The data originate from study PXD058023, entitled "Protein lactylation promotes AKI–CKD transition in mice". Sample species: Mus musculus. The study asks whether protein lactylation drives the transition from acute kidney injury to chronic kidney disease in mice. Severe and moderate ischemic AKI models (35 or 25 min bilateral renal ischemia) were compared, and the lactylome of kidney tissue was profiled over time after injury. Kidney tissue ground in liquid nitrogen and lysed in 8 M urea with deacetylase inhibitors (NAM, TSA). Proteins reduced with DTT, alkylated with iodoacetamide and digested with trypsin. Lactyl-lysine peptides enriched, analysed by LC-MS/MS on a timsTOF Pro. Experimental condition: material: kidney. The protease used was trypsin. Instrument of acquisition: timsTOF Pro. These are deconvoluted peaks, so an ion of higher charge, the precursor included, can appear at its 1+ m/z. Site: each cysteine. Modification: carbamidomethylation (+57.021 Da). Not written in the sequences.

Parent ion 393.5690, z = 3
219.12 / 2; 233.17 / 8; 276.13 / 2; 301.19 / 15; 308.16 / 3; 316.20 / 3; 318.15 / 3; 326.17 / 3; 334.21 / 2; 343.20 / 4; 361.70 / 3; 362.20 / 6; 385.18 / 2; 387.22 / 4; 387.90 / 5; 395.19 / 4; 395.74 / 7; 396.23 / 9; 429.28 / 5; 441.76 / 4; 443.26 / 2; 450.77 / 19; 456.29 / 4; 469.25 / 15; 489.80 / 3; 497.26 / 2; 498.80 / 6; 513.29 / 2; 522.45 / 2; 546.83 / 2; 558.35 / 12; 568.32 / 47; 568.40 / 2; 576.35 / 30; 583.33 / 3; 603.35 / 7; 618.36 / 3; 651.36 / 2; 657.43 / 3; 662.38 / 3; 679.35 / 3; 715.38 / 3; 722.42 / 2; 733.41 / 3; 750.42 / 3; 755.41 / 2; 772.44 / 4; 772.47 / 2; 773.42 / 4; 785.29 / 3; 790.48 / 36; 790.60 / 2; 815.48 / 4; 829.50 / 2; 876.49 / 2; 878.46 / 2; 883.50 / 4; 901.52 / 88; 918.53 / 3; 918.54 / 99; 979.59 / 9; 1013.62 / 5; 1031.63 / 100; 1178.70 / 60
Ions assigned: 233.17 = a2; 301.19 = y3; 395.74 = y6(2+); 429.28 = y4; 456.29 = internal LQK[hydroxyisobutyryl]; 576.35 = y5; 603.35 = b4; 618.36 = internal QK[hydroxyisobutyryl]FK; 750.42 = b5; 790.48 = y6; 901.52 = y7-17; 918.54 = y7; 1031.63 = y8; 1178.70 = parent
Assignment: FLQK[hydroxyisobutyryl]FKPGK (strong)
Elemental formula: C58H91N13O13
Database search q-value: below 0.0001
From protein: C-1-tetrahydrofolate synthase, cytoplasmic (Mthfd1, Q922D8)
Organism: Mus musculus
Measured neutral mass: 1177.685 Da
Order not fixed by the main ion series: P7-K9